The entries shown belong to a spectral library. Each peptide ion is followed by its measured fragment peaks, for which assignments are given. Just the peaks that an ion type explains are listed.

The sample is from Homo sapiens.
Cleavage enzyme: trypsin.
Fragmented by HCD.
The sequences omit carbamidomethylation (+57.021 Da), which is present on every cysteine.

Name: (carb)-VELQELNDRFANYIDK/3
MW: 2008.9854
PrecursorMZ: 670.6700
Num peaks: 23
120.0809 86 Imm-F
129.1021 43 y1-H2O
130.0861 20 y1-NH3
136.0756 38 Imm-Y
143.0814 100 b1
147.1126 45 y1
200.1394 14 internal LN-CO
201.1232 52 internal ID-CO
228.1342 30 internal LN
229.1180 39 internal ID
242.1494 14 internal LQ
262.1391 49 y2
272.1235 61 b2
371.1910 11 internal ELQ
684.8477 32 y11++
749.3690 52 y12++
804.3925 13 y13-H2O++
804.8882 33 y13-NH3++
813.3977 50 y13++
869.9409 58 y14++
925.4590 10 y15-H2O++
925.9550 13 y15-NH3++
934.4592 50 y15++
Match confidence: strong

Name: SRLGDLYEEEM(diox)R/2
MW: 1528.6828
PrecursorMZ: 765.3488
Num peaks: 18
136.0755 23 Imm-Y
158.0926 16 y1-NH3
175.1188 62 y1
227.1141 39 b2-NH3
244.1396 16 b2
286.1390 14 internal LGD
338.1488 63 y2
467.1901 19 y3
529.2725 100 b5
596.2321 20 y4
756.8367 26 prec-NH3++
888.3391 15 y6
934.4627 17 b8
1001.4225 68 y7
1063.5048 14 b9
1173.4727 15 y9
1192.5488 26 b10
1286.5579 21 y10
Match confidence: strong

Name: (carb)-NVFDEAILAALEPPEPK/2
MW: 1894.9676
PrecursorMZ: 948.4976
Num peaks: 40
120.0808 11 Imm-F
129.1021 4 y1-H2O
130.0862 2 y1-NH3
147.1124 5 y1
158.0558 18 b1
226.1540 3 y2-H2O
227.1028 3 internal EP
229.1309 4 a2
244.1652 20 y2
257.1239 34 b2
263.1020 3 internal FD
316.1126 4 internal DEA
324.1548 13 internal EPP
355.1971 3 y3-H2O
362.1700 3 internal VFD
376.1943 2 a3
387.1644 5 b3-NH3
392.1440 8 internal FDE
404.1923 18 b3
463.1799 8 internal FDEA
470.2594 5 y4
519.2181 11 b4
549.3043 5 y5-H2O
567.3126 100 y5
648.2607 25 b5
678.3451 6 y6-H2O
696.3557 9 y6
701.2815 2 b6-H2O
702.2712 3 b6-NH3
719.2957 41 b6
809.4380 9 y7
832.3806 21 b7
880.4751 16 y8
945.4657 10 b8
951.5112 20 y9
1016.5018 7 b9
1064.5953 18 y10
1177.6793 8 y11
1248.7159 3 y12
1492.7863 3 y14
Match confidence: strong

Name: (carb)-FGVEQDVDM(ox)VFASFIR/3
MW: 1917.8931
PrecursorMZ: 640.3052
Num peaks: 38
120.0809 98 Imm-F
129.1021 15 internal GV-CO
157.0973 7 internal GV
163.0863 54 a1
175.1187 18 y1
191.0803 28 b1
191.1174 5 internal FA-CO
201.1241 4 internal VE-CO
219.1136 8 internal FA
229.1182 6 internal VE
240.0979 11 internal EQ-H2O
244.0925 5 internal QD
248.1025 55 b2
258.1081 7 internal EQ
263.0694 15 internal DM(ox)
271.1765 4 y2-NH3
286.1389 5 internal GVE
288.2026 7 y2
319.1758 20 a3
347.1713 18 b3
355.1241 16 internal EQD-H2O
362.1360 8 internal VDM(ox)
373.1355 6 internal EQD
435.2704 11 y3
476.2119 4 b4
477.1613 5 internal DVDM(ox)
522.3029 40 y4
593.3399 66 y5
713.3420 5 y12-H2O++
719.2972 4 b6
740.4075 100 y6
839.4769 29 y7
986.5068 7 y8
1037.5392 8 y9-CH4SO
1101.5375 16 y9
1200.6083 4 y10
1251.6368 4 y11-CH4SO
1315.6385 6 y11
Match confidence: strong